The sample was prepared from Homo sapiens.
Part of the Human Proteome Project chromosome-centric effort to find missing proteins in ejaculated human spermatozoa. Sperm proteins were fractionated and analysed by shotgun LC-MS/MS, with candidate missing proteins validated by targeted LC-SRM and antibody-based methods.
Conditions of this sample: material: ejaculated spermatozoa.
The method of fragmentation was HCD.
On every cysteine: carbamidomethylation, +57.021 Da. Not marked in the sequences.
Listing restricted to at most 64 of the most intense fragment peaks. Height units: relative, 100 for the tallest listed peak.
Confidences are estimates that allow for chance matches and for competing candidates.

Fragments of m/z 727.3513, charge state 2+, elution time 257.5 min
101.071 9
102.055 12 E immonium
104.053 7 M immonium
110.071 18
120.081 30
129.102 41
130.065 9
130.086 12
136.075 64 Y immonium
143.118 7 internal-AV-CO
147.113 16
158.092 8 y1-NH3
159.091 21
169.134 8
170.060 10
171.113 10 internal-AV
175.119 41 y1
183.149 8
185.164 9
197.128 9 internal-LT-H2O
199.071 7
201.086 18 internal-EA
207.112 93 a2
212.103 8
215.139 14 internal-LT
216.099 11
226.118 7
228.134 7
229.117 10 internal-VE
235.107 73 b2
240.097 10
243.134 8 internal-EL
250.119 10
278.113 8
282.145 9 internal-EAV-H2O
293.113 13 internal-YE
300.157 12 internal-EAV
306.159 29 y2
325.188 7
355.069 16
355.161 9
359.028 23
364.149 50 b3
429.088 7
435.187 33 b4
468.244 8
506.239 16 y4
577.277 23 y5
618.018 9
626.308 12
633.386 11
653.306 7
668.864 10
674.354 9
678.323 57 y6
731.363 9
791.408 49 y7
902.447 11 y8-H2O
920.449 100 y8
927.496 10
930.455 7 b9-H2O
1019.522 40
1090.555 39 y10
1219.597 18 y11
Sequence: AYEAVELTAAEMR
How sure: 0.99
PTMs: none
Monoisotopic mass: 1452.6919 Da
Share of listed intensity explained: 65%
Protein: A-kinase anchor protein 4 (AKAP4, Q5JQC9)
Organism: Homo sapiens
Order not fixed by the main ion series: A1-Y2, A10-E11